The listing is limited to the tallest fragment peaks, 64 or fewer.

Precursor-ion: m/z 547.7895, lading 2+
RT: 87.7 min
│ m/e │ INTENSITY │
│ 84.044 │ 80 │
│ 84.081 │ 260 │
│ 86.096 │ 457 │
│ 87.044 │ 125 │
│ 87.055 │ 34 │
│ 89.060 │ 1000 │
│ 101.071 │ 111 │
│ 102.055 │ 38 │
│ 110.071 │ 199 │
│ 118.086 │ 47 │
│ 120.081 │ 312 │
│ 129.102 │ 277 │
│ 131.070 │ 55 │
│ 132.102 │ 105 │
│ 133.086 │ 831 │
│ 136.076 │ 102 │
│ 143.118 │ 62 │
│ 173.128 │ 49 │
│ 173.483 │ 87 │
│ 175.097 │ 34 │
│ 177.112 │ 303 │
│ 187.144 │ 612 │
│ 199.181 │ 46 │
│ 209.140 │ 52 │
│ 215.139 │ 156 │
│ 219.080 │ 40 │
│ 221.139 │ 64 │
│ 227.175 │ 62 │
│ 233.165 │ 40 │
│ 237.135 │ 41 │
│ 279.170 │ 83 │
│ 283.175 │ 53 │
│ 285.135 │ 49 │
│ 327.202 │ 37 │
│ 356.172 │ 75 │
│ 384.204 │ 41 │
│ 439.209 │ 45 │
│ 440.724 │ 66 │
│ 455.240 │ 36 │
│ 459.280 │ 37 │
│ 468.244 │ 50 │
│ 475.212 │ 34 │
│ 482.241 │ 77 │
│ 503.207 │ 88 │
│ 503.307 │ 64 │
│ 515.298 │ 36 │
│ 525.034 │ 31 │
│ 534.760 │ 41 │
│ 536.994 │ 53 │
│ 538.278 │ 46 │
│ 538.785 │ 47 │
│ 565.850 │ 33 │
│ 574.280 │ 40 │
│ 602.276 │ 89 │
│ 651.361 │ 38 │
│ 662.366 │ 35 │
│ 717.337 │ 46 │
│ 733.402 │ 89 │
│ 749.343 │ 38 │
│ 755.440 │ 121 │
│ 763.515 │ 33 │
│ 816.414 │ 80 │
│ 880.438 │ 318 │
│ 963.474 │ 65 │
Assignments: 132.102 = y1; 279.170 = y2; 515.298 = y4; 662.366 = y5; 733.402 = y6; 880.438 = y7; 440.724 = y7^2; 215.139 = b2; 717.337 = b6; 816.414 = b7; 963.474 = b8; 482.241 = b8^2; 187.144 = a2; 538.785 = prec-H2O^2; 356.172 = internal AFH; 384.204 = internal FHV; 455.240 = internal AFHV; 503.207 = internal M(+15.99)AFH; 86.096 = imm(L/I); 110.071 = imm(H); 120.081 = imm(F)
Putative IDs:
- TLM(+15.99)AFHVFL (confident, 99%)
Modified residues: oxidation on M3
Share of listed intensity explained: 39%
Backbone bonds with an ion: 7 of 8
Protein's organism: Homo sapiens

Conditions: This one is from Homo sapiens. Recorded for this sample: run type: fraction series; strain: SK-N-MC expressing HLA-A*02:01; material: cells; health: Ewing sarcoma; treatment: interferon gamma; dose: 100 IU/mL; time: 24 h; extract: HLA class I peptides (bb7.2 immunoprecipitation); fraction: 7. Protease treatment was omitted before the peptides were measured. Instrument = Orbitrap Fusion; fragmentation = HCD.